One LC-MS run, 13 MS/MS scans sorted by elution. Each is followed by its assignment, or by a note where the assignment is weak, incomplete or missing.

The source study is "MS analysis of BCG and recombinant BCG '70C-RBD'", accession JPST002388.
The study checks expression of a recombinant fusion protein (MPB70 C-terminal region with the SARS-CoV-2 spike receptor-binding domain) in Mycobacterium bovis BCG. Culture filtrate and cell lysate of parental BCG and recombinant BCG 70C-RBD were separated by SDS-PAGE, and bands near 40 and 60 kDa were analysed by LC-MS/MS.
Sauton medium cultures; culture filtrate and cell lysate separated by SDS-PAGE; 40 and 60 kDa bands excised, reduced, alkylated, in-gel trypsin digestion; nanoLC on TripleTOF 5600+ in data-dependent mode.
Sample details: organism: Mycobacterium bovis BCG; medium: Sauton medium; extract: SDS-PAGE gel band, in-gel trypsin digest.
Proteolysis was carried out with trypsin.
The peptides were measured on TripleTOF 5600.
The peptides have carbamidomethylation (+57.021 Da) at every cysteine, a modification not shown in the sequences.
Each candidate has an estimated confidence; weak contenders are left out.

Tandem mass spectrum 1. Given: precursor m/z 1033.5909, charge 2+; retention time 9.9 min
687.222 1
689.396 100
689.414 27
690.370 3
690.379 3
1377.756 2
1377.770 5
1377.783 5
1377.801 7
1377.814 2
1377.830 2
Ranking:
  GEVLGELGLLIDAPRSATVR 60%
  something unlisted 40%
Assigned peaks: 689.414: y6 | 1377.756: b14

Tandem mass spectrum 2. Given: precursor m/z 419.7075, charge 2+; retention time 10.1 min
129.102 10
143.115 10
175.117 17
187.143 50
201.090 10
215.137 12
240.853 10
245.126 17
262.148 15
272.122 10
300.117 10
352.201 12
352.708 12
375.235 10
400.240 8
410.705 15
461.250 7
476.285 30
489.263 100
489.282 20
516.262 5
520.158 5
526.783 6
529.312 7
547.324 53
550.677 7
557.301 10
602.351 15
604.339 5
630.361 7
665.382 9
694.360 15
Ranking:
  GSM[Oxidation]ATISR 99%
Mods: oxidation on M3
Monoisotopic mass: 837.4015 Da
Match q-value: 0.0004
Assigned peaks: 175.117: y1 | 262.148: y2 | 375.235: y3 | 476.285: y4 | 547.324: y5 | 694.360: y6 | 245.126: y2-NH3 | 529.312: y5-H2O | 630.361: y6-CH4SO | 410.705: prec-H2O 2+

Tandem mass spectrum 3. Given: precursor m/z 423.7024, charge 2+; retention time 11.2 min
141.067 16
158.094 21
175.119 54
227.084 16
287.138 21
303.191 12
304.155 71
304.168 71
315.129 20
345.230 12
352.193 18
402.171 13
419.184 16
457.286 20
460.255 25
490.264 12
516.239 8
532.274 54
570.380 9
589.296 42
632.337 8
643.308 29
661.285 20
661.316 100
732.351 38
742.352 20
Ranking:
  NAELDER 99%
Mods: none
Monoisotopic mass: 845.3879 Da
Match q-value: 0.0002
Assigned peaks: 175.119: y1 | 304.168: y2 | 419.184: y3 | 532.274: y4 | 661.316: y5 | 732.351: y6 | 315.129: b3 | 643.308: y5-H2O | 158.094: a2 | 287.138: a3

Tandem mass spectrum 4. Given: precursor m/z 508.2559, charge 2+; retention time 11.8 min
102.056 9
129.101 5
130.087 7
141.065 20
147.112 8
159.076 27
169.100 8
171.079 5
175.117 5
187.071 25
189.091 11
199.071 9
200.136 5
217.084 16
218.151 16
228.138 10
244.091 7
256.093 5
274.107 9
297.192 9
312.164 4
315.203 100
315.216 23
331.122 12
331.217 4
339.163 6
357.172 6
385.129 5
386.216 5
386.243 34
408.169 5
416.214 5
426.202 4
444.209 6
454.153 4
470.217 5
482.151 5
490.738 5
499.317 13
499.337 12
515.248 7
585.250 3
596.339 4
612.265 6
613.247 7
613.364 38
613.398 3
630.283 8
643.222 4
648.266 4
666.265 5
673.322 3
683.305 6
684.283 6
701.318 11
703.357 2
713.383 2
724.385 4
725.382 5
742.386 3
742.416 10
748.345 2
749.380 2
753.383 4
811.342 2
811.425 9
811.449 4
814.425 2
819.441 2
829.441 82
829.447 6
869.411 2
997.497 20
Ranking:
  GESENLAPAK 99%
Mods: none
Monoisotopic mass: 1014.4982 Da
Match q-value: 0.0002
Assigned peaks: 147.112: y1 | 218.151: y2 | 315.203: y3 | 386.243: y4 | 499.317: y5 | 613.364: y6 | 742.416: y7 | 829.441: y8 | 187.071: b2 | 274.107: b3 | 630.283: b6 | 701.318: b7 | 869.411: b9 | 129.101: y1-H2O | 130.087: y1-NH3 | 297.192: y3-H2O | 596.339: y6-NH3 | 724.385: y7-H2O | 725.382: y7-NH3 | 811.425: y8-H2O | 256.093: b3-H2O | 385.129: b4-H2O | 612.265: b6-H2O | 613.247: b6-NH3 | 683.305: b7-H2O | 684.283: b7-NH3 | 159.076: a2 | 673.322: a7 | 199.071: int. ES-H2O | 217.084: int. ES | 444.209: int. SENL | 102.056: immonium E

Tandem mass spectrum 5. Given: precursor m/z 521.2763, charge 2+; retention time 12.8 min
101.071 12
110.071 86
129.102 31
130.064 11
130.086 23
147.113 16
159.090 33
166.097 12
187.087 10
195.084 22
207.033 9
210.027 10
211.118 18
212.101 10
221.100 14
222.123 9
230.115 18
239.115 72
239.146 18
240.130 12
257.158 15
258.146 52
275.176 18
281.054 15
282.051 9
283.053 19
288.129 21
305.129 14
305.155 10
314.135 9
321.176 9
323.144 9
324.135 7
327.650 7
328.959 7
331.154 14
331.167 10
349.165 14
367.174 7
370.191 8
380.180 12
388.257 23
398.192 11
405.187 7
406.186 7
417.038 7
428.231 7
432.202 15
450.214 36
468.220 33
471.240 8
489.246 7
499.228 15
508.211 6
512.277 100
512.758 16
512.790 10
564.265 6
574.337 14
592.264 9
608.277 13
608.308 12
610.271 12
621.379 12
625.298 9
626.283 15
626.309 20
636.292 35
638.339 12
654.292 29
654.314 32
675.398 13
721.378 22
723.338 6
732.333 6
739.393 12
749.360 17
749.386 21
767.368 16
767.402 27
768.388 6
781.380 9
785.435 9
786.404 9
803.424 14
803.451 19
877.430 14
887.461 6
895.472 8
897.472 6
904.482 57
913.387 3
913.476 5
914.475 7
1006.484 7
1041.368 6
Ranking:
  HTQTWIQK 99%
Mods: none
Monoisotopic mass: 1040.5403 Da
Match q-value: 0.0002
Assigned peaks: 147.113: y1 | 275.176: y2 | 388.257: y3 | 574.337: y4 | 803.451: y6 | 904.482: y7 | 239.115: b2 | 367.174: b3 | 468.220: b4 | 654.292: b5 | 327.650: b5 2+ | 767.368: b6 | 129.102: y1-H2O | 130.086: y1-NH3 | 258.146: y2-NH3 | 785.435: y6-H2O | 786.404: y6-NH3 | 887.461: y7-NH3 | 221.100: b2-H2O | 349.165: b3-H2O | 450.214: b4-H2O | 636.292: b5-H2O | 749.386: b6-H2O | 877.430: b7-H2O | 211.118: a2 | 626.309: a5 | 739.393: a6 | 512.277: prec-H2O 2+ | 512.758: prec-NH3 2+ | 230.115: int. TQ | 428.231: int. WIQ | 101.071: immonium Q | 110.071: immonium H | 159.090: immonium W

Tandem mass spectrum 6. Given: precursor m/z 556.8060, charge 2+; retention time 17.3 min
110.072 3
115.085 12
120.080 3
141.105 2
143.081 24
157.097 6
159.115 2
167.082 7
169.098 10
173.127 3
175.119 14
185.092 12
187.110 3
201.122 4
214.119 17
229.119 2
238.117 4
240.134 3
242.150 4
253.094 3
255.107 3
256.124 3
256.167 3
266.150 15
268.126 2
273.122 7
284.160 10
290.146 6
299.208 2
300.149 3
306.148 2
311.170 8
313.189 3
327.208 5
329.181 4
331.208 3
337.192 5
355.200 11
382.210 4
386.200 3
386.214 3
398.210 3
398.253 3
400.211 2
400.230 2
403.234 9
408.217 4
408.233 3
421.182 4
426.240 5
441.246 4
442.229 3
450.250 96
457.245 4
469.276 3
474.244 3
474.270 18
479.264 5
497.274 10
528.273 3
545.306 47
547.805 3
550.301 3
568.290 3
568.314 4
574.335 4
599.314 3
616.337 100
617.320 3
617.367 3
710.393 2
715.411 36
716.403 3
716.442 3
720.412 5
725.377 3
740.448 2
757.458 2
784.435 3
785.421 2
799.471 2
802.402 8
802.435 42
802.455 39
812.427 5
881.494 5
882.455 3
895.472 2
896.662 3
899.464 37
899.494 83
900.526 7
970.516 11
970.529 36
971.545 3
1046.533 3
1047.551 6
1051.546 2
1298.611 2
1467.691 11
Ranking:
  AAAPSVAAALDR 99%
Mods: none
Monoisotopic mass: 1111.5986 Da
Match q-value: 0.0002
Assigned peaks: 175.119: y1 | 290.146: y2 | 403.234: y3 | 474.270: y4 | 545.306: y5 | 616.337: y6 | 715.411: y7 | 802.435: y8 | 899.494: y9 | 450.250: y9 2+ | 970.529: y10 | 143.081: b2 | 214.119: b3 | 311.170: b4 | 398.210: b5 | 497.274: b6 | 568.314: b7 | 710.393: b9 | 273.122: y2-NH3 | 386.200: y3-NH3 | 457.245: y4-NH3 | 528.273: y5-NH3 | 599.314: y6-NH3 | 784.435: y8-H2O | 785.421: y8-NH3 | 881.494: y9-H2O | 882.455: y9-NH3 | 441.246: y9-H2O 2+ | 479.264: b6-H2O | 550.301: b7-H2O | 115.085: a2 | 469.276: a6 | 547.805: prec-H2O 2+ | 157.097: int. PS-CO | 159.115: int. SV-CO | 167.082: int. PS-H2O | 169.098: int. AP | 185.092: int. PS | 187.110: int. SV | 201.122: int. LD-CO | 229.119: int. LD | 240.134: int. AAP | 242.150: int. VAA | 256.167: int. AAL | 266.150: int. PSV-H2O | 284.160: int. PSV | 313.189: int. VAAA | 329.181: int. SVAA | 355.200: int. APSV

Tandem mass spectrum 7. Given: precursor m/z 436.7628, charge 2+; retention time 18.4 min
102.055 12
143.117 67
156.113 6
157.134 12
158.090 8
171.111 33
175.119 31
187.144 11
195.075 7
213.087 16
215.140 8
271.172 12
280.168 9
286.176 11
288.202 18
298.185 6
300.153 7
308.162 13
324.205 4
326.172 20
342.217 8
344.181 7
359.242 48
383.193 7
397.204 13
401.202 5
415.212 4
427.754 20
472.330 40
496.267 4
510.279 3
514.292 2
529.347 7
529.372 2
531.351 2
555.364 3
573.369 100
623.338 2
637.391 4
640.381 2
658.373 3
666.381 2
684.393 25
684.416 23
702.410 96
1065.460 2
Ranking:
  GLETLAIR 99%
Mods: none
Monoisotopic mass: 871.5127 Da
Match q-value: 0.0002
Assigned peaks: 175.119: y1 | 288.202: y2 | 359.242: y3 | 472.330: y4 | 573.369: y5 | 702.410: y6 | 171.111: b2 | 300.153: b3 | 401.202: b4 | 514.292: b5 | 158.090: y1-NH3 | 271.172: y2-NH3 | 342.217: y3-NH3 | 555.364: y5-H2O | 684.393: y6-H2O | 383.193: b4-H2O | 143.117: a2 | 427.754: prec-H2O 2+ | 187.144: int. TL-CO | 215.140: int. TL | 286.176: int. TLA | 326.172: int. LET-H2O | 344.181: int. LET | 102.055: immonium E

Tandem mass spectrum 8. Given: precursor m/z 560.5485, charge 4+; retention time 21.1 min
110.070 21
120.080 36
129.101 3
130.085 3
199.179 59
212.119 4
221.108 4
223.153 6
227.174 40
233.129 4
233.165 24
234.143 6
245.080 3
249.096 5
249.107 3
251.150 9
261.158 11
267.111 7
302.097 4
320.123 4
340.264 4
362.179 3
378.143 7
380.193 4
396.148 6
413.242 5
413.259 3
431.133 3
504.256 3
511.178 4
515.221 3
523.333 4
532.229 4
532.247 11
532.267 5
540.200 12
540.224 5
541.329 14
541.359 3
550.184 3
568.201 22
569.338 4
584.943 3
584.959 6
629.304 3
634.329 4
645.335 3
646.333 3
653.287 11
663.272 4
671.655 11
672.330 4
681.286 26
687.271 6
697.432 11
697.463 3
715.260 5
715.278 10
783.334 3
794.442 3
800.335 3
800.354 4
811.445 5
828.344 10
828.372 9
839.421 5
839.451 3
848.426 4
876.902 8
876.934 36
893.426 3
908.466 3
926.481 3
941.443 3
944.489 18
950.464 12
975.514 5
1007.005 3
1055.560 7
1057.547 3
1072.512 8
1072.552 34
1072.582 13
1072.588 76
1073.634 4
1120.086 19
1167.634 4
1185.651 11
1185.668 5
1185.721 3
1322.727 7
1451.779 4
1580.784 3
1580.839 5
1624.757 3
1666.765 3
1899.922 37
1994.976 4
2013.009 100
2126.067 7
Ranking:
  IILFGDEEHLPYDRPPLSK 99%
Mods: none
Monoisotopic mass: 2238.1685 Da
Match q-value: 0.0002
Assigned peaks: 234.143: y2 | 541.329: y5 | 697.432: y6 | 975.514: y8 | 1072.582: y9 | 1185.668: y10 | 1322.727: y11 | 1451.779: y12 | 1580.784: y13 | 848.426: y14 2+ | 876.934: y15 2+ | 584.959: y15 3+ | 1899.922: y16 | 950.464: y16 2+ | 2013.009: y17 | 1007.005: y17 2+ | 2126.067: y18 | 227.174: b2 | 340.264: b3 | 129.101: y1-H2O | 130.085: y1-NH3 | 523.333: y5-H2O | 794.442: y7-H2O | 1055.560: y9-NH3 | 1167.634: y10-H2O | 839.421: y14-H2O 2+ | 941.443: y16-H2O 2+ | 1994.976: y17-H2O | 199.179: a2 | 1120.086: prec 2+ | 223.153: int. HL-CO | 233.165: int. LF-CO | 249.096: int. EH-H2O | 251.150: int. HL | 261.158: int. LF | 267.111: int. EH | 302.097: int. GDE | 320.123: int. FGD | 362.179: int. EHL-H2O | 378.143: int. EEH-H2O | 380.193: int. EHL | 396.148: int. EEH | 511.178: int. DEEH | 532.247: int. PYDR | 629.304: int. PYDRP | 110.070: immonium H | 120.080: immonium F

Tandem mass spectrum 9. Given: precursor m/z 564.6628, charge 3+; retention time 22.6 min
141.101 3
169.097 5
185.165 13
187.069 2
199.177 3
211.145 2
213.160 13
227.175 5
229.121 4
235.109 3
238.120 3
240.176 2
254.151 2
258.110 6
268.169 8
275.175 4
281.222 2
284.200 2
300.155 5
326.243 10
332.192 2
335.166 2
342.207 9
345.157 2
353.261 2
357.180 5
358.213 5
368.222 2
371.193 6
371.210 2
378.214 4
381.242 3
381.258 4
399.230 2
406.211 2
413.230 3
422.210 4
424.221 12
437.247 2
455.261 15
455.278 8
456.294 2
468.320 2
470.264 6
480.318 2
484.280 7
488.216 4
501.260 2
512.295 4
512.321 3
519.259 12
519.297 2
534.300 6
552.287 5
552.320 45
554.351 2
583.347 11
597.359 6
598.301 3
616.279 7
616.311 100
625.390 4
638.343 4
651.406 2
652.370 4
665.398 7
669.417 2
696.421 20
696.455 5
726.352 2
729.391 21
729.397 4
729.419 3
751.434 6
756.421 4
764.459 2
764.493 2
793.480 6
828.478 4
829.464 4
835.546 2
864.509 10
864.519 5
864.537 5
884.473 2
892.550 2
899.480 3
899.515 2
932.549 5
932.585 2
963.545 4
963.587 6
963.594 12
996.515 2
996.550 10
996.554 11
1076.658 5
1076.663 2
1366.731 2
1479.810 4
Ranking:
  VILLDAAPAVLPPM[Oxidation]GAK 99%
Mods: oxidation on M14
Monoisotopic mass: 1690.9692 Da
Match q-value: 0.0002
Assigned peaks: 275.175: y3 | 422.210: y4 | 519.259: y5 | 616.311: y6 | 729.397: y7 | 899.515: y9 | 996.554: y10 | 534.300: y11 2+ | 1366.731: y14 | 1479.810: y15 | 213.160: b2 | 326.243: b3 | 554.351: b5 | 625.390: b6 | 696.421: b7 | 793.480: b8 | 864.519: b9 | 963.587: b10 | 1076.663: b11 | 455.261: y5-CH4SO | 665.398: y7-CH4SO | 185.165: a2 | 258.110: int. DAA | 300.155: int. LDA | 371.193: int. LDAA

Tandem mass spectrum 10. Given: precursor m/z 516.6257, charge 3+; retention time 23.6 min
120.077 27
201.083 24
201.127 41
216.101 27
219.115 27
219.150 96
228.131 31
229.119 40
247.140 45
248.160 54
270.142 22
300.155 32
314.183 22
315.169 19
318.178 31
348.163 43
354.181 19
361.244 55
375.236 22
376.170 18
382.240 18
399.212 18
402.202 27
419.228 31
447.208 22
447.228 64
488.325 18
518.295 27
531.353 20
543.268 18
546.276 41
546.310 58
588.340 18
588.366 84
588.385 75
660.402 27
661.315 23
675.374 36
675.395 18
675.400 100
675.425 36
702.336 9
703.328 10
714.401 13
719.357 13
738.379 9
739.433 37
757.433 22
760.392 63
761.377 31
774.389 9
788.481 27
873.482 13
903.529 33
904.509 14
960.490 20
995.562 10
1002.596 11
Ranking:
  VFAEVVDISGAVLTK 99%
Mods: none
Monoisotopic mass: 1546.8607 Da
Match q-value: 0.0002
Assigned peaks: 248.160: y2 | 361.244: y3 | 531.353: y5 | 588.366: y6 | 675.400: y7 | 788.481: y8 | 903.529: y9 | 1002.596: y10 | 247.140: b2 | 318.178: b3 | 447.228: b4 | 760.392: b7 | 873.482: b8 | 960.490: b9 | 219.150: a2 | 419.228: a4 | 300.155: int. AEV

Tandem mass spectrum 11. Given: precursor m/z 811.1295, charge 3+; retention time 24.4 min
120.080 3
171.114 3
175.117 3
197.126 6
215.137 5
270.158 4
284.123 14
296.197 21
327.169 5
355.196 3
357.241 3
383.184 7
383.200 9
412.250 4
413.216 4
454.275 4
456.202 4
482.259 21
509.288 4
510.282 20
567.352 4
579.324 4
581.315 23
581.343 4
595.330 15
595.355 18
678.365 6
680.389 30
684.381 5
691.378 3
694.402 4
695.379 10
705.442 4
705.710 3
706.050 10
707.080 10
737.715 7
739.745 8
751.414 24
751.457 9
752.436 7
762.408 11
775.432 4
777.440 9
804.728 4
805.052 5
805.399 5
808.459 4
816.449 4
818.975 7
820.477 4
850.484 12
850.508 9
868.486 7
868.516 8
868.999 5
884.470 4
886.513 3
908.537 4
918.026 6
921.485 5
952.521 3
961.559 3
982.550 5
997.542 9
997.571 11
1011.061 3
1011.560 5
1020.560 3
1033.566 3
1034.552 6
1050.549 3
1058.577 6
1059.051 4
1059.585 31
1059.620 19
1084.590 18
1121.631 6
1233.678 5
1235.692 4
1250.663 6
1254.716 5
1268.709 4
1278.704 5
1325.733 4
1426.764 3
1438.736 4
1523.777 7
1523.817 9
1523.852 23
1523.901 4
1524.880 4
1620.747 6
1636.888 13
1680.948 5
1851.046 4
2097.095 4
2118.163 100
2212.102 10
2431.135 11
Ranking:
  LTVPGEVVLPTAGLSFVAVAPTHR 99%
Mods: none
Monoisotopic mass: 2430.3635 Da
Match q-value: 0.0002
Assigned peaks: 175.117: y1 | 510.282: y4 | 581.315: y5 | 680.389: y6 | 751.414: y7 | 850.484: y8 | 997.571: y9 | 1084.590: y10 | 1254.716: y12 | 1325.733: y13 | 1426.764: y14 | 1523.817: y15 | 762.408: y15 2+ | 1636.888: y16 | 818.975: y16 2+ | 868.486: y17 2+ | 918.026: y18 2+ | 982.550: y19 2+ | 1011.061: y20 2+ | 2118.163: y21 | 1059.585: y21 2+ | 739.745: y22 3+ | 215.137: b2 | 908.537: b9 | 1680.948: b17 | 1851.046: b19 | 197.126: b2-H2O | 296.197: b3-H2O | 579.324: b6-H2O | 777.440: b8-H2O | 171.114: int. GL | 284.123: int. PGE | 355.196: int. TVPG | 482.259: int. PGEVV | 120.080: immonium F | 1011.560: y20 2+ M+1

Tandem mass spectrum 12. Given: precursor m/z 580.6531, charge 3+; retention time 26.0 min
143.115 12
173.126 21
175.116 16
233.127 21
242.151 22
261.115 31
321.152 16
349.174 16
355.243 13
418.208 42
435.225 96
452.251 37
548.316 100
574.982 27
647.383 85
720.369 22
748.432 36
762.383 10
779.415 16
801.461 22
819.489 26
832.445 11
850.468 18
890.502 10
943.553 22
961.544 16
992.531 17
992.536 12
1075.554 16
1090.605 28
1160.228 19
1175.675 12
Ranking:
  LGLANYFAAATVLPYR 90%
Mods: none
Monoisotopic mass: 1738.9406 Da
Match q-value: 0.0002
Assigned peaks: 175.116: y1 | 435.225: y3 | 548.316: y4 | 647.383: y5 | 748.432: y6 | 890.502: y8 | 961.544: y9 | 779.415: b7 | 992.531: b10 | 321.152: y2-NH3 | 418.208: y3-NH3 | 801.461: y7-H2O | 1090.605: y10-H2O | 720.369: y13-NH3 2+ | 452.251: b5-NH3 | 762.383: b7-NH3 | 832.445: b8-H2O | 1075.554: b11-H2O | 143.115: a2 | 574.982: prec-NH3 3+

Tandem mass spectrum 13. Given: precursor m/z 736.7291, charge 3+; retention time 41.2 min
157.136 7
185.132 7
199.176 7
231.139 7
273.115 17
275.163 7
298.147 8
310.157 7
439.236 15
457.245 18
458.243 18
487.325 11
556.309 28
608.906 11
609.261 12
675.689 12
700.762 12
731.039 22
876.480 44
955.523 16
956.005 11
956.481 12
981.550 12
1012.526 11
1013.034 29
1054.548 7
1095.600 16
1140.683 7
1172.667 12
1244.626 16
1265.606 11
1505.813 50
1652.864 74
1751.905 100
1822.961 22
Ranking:
  AINSAVFPGQQGGPLM[Oxidation]HVIAGK 90%
Mods: oxidation on M16
Monoisotopic mass: 2207.1521 Da
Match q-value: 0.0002
Assigned peaks: 487.325: y5 | 981.550: y9 | 1095.600: y11 | 1505.813: y15 | 1652.864: y16 | 1751.905: y17 | 876.480: y17 2+ | 1822.961: y18 | 1012.526: y20 2+ | 457.245: b5 | 556.309: b6 | 439.236: b5-H2O | 157.136: a2 | 731.039: prec-NH3 3+